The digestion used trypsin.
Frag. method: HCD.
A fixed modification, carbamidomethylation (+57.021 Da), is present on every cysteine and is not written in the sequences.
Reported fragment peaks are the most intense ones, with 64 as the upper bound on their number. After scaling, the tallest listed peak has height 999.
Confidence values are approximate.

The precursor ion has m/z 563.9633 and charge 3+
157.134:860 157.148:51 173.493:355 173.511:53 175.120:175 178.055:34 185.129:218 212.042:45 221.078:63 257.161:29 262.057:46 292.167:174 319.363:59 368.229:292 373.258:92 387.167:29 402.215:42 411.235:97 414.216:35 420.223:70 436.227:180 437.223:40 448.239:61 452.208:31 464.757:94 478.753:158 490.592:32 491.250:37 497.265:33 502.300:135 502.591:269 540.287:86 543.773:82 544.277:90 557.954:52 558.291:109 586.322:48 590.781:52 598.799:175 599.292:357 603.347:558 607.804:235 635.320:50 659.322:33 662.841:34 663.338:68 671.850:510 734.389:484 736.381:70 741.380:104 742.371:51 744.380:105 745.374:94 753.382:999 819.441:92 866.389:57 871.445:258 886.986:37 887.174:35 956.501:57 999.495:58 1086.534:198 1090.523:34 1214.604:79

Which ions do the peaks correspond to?
157.134 a2 | 175.120 y1 | 185.129 b2 | 257.161 y2-NH3 | 292.167 int(YK) | 373.258 y3 | 420.223 int(YKQ) | 436.227 y7++ | 448.239 y11+++ | 478.753 b8++ | 491.250 y8-H2O++ | 502.300 y4 | 502.591 y12+++ | 540.287 y13+++ | 543.773 y9++ | 544.277 b9++ | 558.291 precursor-NH3+++ | 586.322 y5-NH3 | 598.799 y10-H2O++ | 599.292 y10-NH3++ | 603.347 y5 | 607.804 y10++ | 659.322 b11++ | 662.841 y11-H2O++ | 663.338 y11-NH3++ | 671.850 y11++ | 734.389 y6 | 744.380 y12-H2O++ | 753.382 y12++ | 819.441 b7 | 871.445 y7 | 956.501 b8 | 1086.534 y9 | 1214.604 y10

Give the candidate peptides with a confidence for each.
AIYKQSQHMTEVVR
Match confidence: near certain
Not ruled out: none